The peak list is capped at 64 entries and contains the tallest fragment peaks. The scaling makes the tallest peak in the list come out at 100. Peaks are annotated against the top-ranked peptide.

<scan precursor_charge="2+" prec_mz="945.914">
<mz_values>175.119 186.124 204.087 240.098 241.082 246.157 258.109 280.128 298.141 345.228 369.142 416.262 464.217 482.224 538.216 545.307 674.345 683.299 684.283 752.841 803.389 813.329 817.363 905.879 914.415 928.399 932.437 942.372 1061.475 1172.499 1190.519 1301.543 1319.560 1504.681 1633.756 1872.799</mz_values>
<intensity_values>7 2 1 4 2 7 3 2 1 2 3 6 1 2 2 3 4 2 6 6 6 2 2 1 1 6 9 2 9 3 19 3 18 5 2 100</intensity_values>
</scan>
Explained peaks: y1 at 175.119; b2-H2O at 240.098; b2-NH3 at 241.082; y2 at 246.157; b2 at 258.109; y3 at 345.228; b3-H2O at 369.142; y4 at 416.262; y5 at 545.307; y6 at 674.345; b5-H2O at 683.299; b5-NH3 at 684.283; y12++ at 752.841; y7 at 803.389; b6-NH3 at 813.329; y13++ at 817.363; y8-H2O at 914.415; y8 at 932.437; b7-NH3 at 942.372; y9 at 1061.475; y10-H2O at 1172.499; y10 at 1190.519; y11-H2O at 1301.543; y11 at 1319.560; y12 at 1504.681
Plausible peptides:
1. QEEK[Carbamidomethyl]EEEEEEEAVAR: 90%
Mods: carbamidomethylation on K4; Molecular formula: C75H119N21O36; Theoretical neutral mass: 1889.8127 Da; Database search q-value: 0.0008; Observed mass: 1889.813 Da; Stretches of unproven order: Q1-E2

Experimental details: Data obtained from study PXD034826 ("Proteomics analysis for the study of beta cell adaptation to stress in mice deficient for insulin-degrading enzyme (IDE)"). Sample from Mus musculus. The sample: strain: NOD; material: pancreatic islets. Enzymatic digestion was performed using trypsin. Spectra from timsTOF. The peak lists were processed by MaxQuant, which moves fragments of known charge to their 1+ m/z.